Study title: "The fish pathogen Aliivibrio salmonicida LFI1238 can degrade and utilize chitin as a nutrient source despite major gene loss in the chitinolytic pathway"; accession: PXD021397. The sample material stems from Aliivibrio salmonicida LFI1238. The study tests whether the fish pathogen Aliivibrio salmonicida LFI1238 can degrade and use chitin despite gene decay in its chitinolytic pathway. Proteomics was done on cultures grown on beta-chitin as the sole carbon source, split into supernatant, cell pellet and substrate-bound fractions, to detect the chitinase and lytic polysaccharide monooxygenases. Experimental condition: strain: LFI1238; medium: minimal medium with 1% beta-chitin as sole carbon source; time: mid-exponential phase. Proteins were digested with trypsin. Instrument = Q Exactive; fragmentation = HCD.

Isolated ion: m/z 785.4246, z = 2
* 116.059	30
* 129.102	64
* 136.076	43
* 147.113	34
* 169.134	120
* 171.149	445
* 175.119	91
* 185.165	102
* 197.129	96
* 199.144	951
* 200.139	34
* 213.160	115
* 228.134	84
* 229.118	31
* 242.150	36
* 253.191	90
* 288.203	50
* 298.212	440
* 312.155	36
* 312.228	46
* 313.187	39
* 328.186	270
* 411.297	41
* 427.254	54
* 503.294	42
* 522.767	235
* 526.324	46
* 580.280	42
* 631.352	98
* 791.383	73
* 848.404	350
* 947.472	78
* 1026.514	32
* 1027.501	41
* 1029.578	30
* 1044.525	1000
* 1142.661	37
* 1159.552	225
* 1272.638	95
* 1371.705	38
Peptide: VVVLDPVGC[+57.0215]GASQLR
Probability: 0.99
Alternatives: none found
Modifications: carbamidomethylation on C9 | Elemental formula: C67H116N20O21S | Calculated mass: 1568.8345 Da | Intensity explained: 92% | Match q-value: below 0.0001 | From protein: Hydroxyethylthiazole kinase (thiM, B6ERB4) | Protein positions: 90-104 | Taxon: Aliivibrio salmonicida | Observed mass: 1568.835 Da | Order not fixed by the main ion series: G10-A11, S12-Q13
Annotated peaks: internal-PV-CO at 169.134, a2+ at 171.149, y1+ at 175.119, internal-VL-CO at 185.165, internal-PV at 197.129, b2+ at 199.144, internal-VL at 213.160, internal-LD at 229.118, internal-QL at 242.150, y2+ at 288.203, b3+ at 298.212, internal-DPV at 312.155, internal-VVL at 312.228, internal-VLD at 328.186, b4+ at 411.297, internal-VVLD at 427.254, y4+ at 503.294, y10++ at 522.767, b5+ at 526.324, y11++ at 580.280, y6+ at 631.352, y7+ at 791.383, y8+ at 848.404, y9+ at 947.472, y10-H2O+ at 1026.514, y10-NH3+ at 1027.501, y10+ at 1044.525, y11+ at 1159.552, y12+ at 1272.638, y13+ at 1371.705